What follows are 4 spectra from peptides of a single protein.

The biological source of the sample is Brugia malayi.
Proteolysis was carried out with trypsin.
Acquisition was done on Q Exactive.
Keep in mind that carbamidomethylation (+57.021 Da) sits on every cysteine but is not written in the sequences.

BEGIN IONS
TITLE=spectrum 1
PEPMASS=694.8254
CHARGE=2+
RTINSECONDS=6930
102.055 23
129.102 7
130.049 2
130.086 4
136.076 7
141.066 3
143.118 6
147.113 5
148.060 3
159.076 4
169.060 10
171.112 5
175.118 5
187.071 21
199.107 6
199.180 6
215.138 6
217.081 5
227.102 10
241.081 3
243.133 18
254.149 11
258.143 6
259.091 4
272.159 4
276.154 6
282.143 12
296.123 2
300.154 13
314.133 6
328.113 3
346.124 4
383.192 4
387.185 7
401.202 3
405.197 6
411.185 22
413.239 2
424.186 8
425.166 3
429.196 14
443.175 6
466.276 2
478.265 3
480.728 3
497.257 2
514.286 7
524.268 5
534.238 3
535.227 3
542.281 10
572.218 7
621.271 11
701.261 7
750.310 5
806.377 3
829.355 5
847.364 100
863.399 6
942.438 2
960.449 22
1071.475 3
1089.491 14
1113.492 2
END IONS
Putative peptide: EGLELPESEEEK (prob. 99%)
Peak labels: {"y7": 847.364, "a1": 102.055, "y8": 960.449, "b4-H2O": 411.185, "b2": 187.071, "internal LE": 243.133, "y9": 1089.491, "b4": 429.196, "b3": 300.154, "b3-H2O": 282.143, "y5": 621.271, "internal PE": 227.102, "b5": 542.281, "b2-H2O": 169.060, "y7²⁺": 424.186, "y1-H2O": 129.102, "a5": 514.286, "internal PESEE": 572.218, "internal PESEEE": 701.261, "y3-H2O": 387.185, "internal PE-CO": 199.107, "internal LE-CO": 215.138, "internal PESE": 443.175, "internal GL-CO": 143.118, "y3": 405.197, "internal PES": 314.133, "y2": 276.154, "y2-H2O": 258.143, "y6": 750.310, "y1": 147.113, "b5-H2O": 524.268, "y7-H2O": 829.355, "internal GL": 171.112, "internal ES": 217.081, "internal ESE": 346.124, "internal EE": 259.091, "a3": 272.159, "y1-NH3": 130.086, "a2": 159.076, "y9-H2O": 1071.475, "y4": 534.238, "y8²⁺": 480.728, "a4": 401.202, "internal EE-H2O": 241.081, "internal ESE-H2O": 328.113, "internal PES-H2O": 296.123, "b10": 1113.492, "y8-H2O": 942.438, "internal GLEL": 413.239}

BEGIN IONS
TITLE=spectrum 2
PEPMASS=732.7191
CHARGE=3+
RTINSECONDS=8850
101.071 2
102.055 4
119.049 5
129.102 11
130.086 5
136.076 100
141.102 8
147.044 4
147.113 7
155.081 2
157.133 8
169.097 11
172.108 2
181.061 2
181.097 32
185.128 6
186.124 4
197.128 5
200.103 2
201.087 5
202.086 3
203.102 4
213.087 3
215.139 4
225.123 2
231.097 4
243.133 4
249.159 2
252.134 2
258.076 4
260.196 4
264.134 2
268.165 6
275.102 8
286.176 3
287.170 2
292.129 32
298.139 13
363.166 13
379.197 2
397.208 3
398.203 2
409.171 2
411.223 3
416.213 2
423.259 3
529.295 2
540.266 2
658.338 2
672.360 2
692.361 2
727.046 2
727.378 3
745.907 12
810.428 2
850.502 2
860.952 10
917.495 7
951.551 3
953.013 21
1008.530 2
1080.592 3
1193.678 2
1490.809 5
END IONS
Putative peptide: YQALTEPAELETGKELYIK (prob. 99%)
Peak labels: {"imm. Y": 136.076, "b2": 292.129, "y17²⁺": 953.013, "internal EPA": 298.139, "b3": 363.166, "y13²⁺": 745.907, "internal PA": 169.097, "y1-H2O": 129.102, "y15²⁺": 860.952, "b2-NH3": 275.102, "internal PA-CO": 141.102, "internal AL-CO": 157.133, "y1": 147.113, "y16²⁺": 917.495, "internal AL": 185.128, "internal ALT-H2O": 268.165, "y1-NH3": 130.086, "y13": 1490.809, "internal LT-H2O": 197.128, "internal AE": 201.087, "internal GK": 186.124, "internal TE": 231.097, "imm. E": 102.055, "internal LT": 215.139, "y2": 260.196, "internal EL": 243.133, "internal TE-CO": 203.102, "y9": 1080.592, "internal TE-H2O": 213.087, "y8": 951.551, "internal PAEL": 411.223, "internal ALT": 286.176, "parent-NH3³⁺ isotope": 727.378, "y3": 423.259, "y14²⁺": 810.428, "a2": 264.134, "imm. Q": 101.071, "y10": 1193.678, "internal QA": 200.103, "internal ETGK": 416.213, "y7": 850.502, "internal PAELE": 540.266, "internal TGK": 287.170, "parent-NH3³⁺": 727.046, "internal EL-H2O": 225.123, "y18-NH3²⁺": 1008.530, "internal QA-CO": 172.108}

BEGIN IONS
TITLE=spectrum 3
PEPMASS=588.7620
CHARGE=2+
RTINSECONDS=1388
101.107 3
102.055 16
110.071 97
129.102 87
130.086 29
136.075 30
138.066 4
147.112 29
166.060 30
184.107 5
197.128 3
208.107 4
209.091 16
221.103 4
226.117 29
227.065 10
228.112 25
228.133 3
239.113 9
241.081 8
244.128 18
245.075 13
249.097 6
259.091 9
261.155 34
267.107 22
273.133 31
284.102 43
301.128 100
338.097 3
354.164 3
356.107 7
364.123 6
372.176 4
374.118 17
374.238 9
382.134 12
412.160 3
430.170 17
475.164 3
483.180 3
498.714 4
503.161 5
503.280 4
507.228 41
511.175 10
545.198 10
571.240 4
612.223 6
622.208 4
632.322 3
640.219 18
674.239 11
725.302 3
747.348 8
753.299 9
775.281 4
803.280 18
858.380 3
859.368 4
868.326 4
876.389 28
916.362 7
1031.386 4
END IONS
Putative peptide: YHEDEELNK (prob. 99%)
Peak labels: {"b2": 301.128, "imm. H": 110.071, "y1-H2O": 129.102, "y8²⁺": 507.228, "y2": 261.155, "a2": 273.133, "imm. Y": 136.075, "y1-NH3": 130.086, "y1": 147.112, "y7": 876.389, "internal HE": 267.107, "b6": 803.280, "y2-NH3": 244.128, "b3": 430.170, "internal EDE": 374.118, "imm. E": 102.055, "internal ED": 245.075, "internal HED": 382.134, "b5": 674.239, "internal ED-H2O": 227.065, "b4": 545.198, "internal HEDE": 511.175, "internal HE-CO": 239.113, "internal EE": 259.091, "y3": 374.238, "internal EE-H2O": 241.081, "y6": 747.348, "b7": 916.362, "internal EDE-H2O": 356.107, "internal HE-H2O": 249.097, "internal HED-H2O": 364.123, "internal EDEE": 503.161, "y7-NH3": 859.368, "y8-NH3²⁺": 498.714, "y4": 503.280, "a6": 775.281, "internal EEL": 372.176, "b3-H2O": 412.160, "y5": 632.322, "y7-H2O": 858.380, "imm. K": 101.107, "internal LN": 228.133, "internal EEL-H2O": 354.164}

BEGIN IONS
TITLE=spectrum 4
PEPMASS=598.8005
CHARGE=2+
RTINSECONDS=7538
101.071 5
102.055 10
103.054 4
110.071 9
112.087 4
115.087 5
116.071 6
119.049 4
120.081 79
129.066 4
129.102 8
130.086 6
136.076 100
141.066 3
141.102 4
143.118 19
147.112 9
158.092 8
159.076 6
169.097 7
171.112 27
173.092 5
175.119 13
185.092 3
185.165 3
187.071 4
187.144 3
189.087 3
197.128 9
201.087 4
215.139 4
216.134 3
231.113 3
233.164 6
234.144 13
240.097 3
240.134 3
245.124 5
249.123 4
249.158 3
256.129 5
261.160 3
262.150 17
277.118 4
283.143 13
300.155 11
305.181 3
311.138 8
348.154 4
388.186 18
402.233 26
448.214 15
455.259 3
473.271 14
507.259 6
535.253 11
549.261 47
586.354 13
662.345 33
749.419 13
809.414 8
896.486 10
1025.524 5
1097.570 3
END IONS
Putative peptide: (pyro)-QIYFITGESR (prob. 99%)
Peak labels: {"imm. Y": 136.076, "imm. F": 120.081, "y5": 549.261, "y6": 662.345, "b3": 388.186, "y2": 262.150, "y4": 448.214, "internal YF-CO": 283.143, "y1": 175.119, "b4": 535.253, "imm. E": 102.055, "a2": 197.128, "y1-NH3": 158.092, "y7": 809.414, "internal YF": 311.138, "internal FI-CO": 233.164, "a4": 507.259, "internal TG": 159.076, "imm. Q": 101.071, "y2-NH3": 245.124, "internal GE": 187.071, "internal IT": 215.139, "imm. R-NH3": 112.087, "internal IT-CO": 187.144, "internal FI": 261.160, "internal TG-H2O": 141.066}
Apparently also in the isolation window: VAEFYIAPASK, charge 2, m/z 598.32; its peaks: y1 147.112, b2 171.112, y2 234.144, b3 300.155, y3 305.181, y4 402.233, y5 473.271, y6 586.354, y7 749.419, y8 896.486, y9 1025.524

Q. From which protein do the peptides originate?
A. Heat shock protein 90 (bma-hsp-90, A0A0H5S7Y7).

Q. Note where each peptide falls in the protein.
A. YQALTEPAELETGKELYIK (51-69), YHEDEELNK (266-274), QIYFITGESR (472-481), EGLELPESEEEK (529-540).

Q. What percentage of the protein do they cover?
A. 7% (50 of 717 residues).